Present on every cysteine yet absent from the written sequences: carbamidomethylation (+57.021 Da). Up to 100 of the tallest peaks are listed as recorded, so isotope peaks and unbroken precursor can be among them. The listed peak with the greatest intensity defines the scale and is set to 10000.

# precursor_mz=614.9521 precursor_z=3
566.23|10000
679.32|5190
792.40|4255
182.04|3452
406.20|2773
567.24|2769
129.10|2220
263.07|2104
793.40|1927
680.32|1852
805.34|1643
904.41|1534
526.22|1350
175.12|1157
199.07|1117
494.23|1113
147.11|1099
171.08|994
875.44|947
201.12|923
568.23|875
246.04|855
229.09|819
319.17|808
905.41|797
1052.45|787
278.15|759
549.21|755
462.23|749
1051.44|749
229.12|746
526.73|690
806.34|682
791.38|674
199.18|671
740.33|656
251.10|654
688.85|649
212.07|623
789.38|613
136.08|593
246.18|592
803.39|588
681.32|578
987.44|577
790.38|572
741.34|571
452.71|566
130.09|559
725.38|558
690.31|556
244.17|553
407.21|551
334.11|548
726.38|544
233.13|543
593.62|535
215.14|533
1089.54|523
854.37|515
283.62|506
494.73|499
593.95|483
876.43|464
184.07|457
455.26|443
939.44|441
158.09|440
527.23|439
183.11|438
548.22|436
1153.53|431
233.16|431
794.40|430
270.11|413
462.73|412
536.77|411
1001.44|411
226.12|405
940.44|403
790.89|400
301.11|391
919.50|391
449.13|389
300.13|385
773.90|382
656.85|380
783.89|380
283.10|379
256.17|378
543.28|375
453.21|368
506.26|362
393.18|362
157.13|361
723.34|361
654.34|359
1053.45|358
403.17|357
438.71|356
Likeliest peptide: DM(ox)ADKIDVM(ox)LLCSGSR
Match confidence: almost certain
PTMs: oxidation on M2 and oxidation on M9; Chemical formula: C73H127N21O28S3; Intensity explained: 63%; Backbone bonds with an ion: 12 of 15; Protein match: Meso-diaminopimelate D-dehydrogenase (ddh, A3DDX7); Stretches of unproven order: D1-M2, K5-I6, G14-S15
Peaks accounted for: y1 (175.12); y3 (319.17); y4 (406.20); y5 (566.23); y5++ (283.62); y6 (679.32); y7 (792.40); y8 (939.44); y10 (1153.53); y14++ (790.89); b2 (263.07); b3 (334.11); b4 (449.13); b6 (690.31); b7 (805.34); b7++ (403.17); b8 (904.41); b8++ (452.71); b9 (1051.44); b9++ (526.22); y1-NH3 (158.09); y5-H2O (548.22); y5-NH3 (549.21); y8-CH4SO (875.44); b2-CH4SO (199.07); b3-CH4SO (270.11); b7-CH4SO (741.34); b9-CH4SO (987.44); prec-CH4SO+++ (593.62); int(ID-CO) (201.12); int(ID) (229.12); y4 13C (407.21); b8++ 13C (453.21); b9++ 13C (526.73); b9++ 13C2 (527.23); y5 13C (567.24); prec-CH4SO+++ 13C (593.95); y6 13C (680.32); y6 13C2 (681.32); y7 13C (793.40); y7 13C2 (794.40); b7 13C (806.34); y8-CH4SO 13C (876.43); b8 13C (905.41); y8 13C (940.44); b9 13C (1052.45); b9 13C2 (1053.45)

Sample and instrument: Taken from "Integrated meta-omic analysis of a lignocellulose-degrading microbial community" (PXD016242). The proteins underwent trypsin digestion. The peptide ions were fragmented by HCD; the mass spectrometer was Q Exactive.